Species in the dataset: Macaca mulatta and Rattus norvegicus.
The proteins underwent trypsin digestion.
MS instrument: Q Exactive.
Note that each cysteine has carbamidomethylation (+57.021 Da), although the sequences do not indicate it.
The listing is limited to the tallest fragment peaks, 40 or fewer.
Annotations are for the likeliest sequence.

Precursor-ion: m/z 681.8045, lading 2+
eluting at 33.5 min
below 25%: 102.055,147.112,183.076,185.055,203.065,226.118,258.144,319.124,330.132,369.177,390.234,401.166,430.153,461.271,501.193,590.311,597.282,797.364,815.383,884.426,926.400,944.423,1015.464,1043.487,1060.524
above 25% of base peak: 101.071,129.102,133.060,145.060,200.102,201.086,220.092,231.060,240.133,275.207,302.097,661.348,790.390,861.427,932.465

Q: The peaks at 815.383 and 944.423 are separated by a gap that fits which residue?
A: The step is 129.040; glutamate (E) has residue mass 129.043 and matches it.

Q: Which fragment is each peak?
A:
- 133.060: y2 +GG
- 220.092: y3 +S
- 258.144: b2 +EK
- 815.383: b7
- 944.423: b8 +E
- 1015.464: b9 +A
- 240.133: b2-18
- 369.177: b3-18
- 597.282: b5-18
- 797.364: b7-18
- 926.400: b8-18
- 102.055: a1
- 330.132: int AEE
- 401.166: int AEEA
- 101.071: immonium Q

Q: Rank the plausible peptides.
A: EKEEVAEEAQSGG
How sure: 0.99

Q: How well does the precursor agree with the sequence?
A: The error is -0.2 ppm relative to the theoretical m/z of 681.8046.